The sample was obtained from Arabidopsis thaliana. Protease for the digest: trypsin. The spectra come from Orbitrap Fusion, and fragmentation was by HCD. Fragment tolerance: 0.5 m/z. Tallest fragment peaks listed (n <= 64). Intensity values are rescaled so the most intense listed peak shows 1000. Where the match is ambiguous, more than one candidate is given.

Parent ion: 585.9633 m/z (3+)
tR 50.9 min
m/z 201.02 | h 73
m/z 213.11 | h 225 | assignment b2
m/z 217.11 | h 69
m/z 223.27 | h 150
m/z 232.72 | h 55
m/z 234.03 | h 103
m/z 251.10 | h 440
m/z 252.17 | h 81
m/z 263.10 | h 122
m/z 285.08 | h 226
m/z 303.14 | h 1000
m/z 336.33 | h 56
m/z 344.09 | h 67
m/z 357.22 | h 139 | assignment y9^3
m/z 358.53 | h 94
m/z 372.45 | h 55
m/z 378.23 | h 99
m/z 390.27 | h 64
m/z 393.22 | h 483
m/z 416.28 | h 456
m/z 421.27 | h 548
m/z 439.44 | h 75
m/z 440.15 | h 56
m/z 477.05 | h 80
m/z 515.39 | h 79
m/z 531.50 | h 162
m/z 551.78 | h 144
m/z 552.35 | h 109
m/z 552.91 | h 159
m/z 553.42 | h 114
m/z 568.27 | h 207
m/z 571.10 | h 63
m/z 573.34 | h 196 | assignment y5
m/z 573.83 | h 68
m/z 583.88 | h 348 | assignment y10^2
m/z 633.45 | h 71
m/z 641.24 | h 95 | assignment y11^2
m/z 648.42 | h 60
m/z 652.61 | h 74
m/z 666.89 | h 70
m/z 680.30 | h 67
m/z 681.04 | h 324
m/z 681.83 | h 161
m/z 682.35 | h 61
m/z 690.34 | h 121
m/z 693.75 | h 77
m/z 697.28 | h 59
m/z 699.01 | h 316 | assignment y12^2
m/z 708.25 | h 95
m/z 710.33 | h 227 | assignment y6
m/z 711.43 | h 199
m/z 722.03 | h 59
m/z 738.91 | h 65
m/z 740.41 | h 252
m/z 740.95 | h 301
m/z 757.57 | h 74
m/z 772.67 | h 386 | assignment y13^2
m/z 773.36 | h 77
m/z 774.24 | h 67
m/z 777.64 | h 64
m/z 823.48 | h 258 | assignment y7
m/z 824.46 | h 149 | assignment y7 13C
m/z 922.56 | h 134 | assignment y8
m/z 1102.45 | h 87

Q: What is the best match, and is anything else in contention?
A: VLM(+15.99)DDPM(+15.99)VLHGDIIR
Confidence: 0.99

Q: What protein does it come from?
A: Sister chromatid cohesion 1 protein 4 (SYN4, Q8W1Y0), residues 561 to 575 (not unique: other genes encoding it, 4).